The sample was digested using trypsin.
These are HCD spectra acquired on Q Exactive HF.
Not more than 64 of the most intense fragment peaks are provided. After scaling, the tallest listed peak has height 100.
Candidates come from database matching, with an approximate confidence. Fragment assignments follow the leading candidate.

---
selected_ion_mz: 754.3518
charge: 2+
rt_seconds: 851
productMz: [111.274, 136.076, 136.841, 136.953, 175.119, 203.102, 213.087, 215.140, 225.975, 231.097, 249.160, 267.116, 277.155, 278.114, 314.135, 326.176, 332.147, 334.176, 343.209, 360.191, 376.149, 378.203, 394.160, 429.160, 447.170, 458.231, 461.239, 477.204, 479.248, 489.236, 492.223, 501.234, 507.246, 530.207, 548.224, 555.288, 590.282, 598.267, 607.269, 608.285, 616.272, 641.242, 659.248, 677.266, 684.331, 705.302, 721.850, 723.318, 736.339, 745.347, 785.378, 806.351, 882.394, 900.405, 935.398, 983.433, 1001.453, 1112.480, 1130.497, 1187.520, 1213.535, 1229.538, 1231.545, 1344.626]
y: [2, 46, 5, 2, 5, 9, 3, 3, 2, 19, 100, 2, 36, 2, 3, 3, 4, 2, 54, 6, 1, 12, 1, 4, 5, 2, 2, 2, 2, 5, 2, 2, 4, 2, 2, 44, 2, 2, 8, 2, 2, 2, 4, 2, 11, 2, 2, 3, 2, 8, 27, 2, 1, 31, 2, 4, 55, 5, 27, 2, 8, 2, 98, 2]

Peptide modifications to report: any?
No, none to report.

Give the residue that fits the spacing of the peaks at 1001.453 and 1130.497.
Delta = 129.044; match: glutamate (E) (residue mass 129.043).

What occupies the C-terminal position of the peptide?
It is arginine (R).

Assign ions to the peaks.
Y immonium (136.076), y1+ (175.119), internal TE-CO (203.102), internal PD (213.087), internal IT (215.140), internal TE (231.097), a2+ (249.160), b2+ (277.155), internal TET-H2O (314.135), internal TET (332.147), y3+ (343.209), b3-H2O+ (360.191), b3+ (378.203), internal TETD (447.170), y4+ (458.231), a4+ (479.248), b4-H2O+ (489.236), y9-H2O++ (492.223), y9++ (501.234), b4+ (507.246), y5+ (555.288), b5-H2O+ (590.282), y11-H2O++ (607.269), y11++ (616.272), y6+ (684.331), b6-H2O+ (705.302), b6+ (723.318), p-H2O++ (745.347), y7+ (785.378), b7-H2O+ (806.351), y8-H2O+ (882.394), y8+ (900.405), b8-H2O+ (935.398), y9+ (1001.453), y10-H2O+ (1112.480), y10+ (1130.497), y11-H2O+ (1213.535), y11+ (1231.545), y12+ (1344.626)

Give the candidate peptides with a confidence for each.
{"YITETDTEPDPAR": "99%"}

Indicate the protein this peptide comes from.
vesicle-fusing ATPase (F2P81_010549, A0A6A4SY33), residues 956 to 968; number of other genes with the same peptide: 2.

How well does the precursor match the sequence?
Since the calculated m/z is 754.3492, the error works out to +3.5 ppm.

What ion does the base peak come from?
For m/z 249.160, the assignment is a2+: the first 2 residues (YI), charge 1+, minus CO.

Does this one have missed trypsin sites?
None.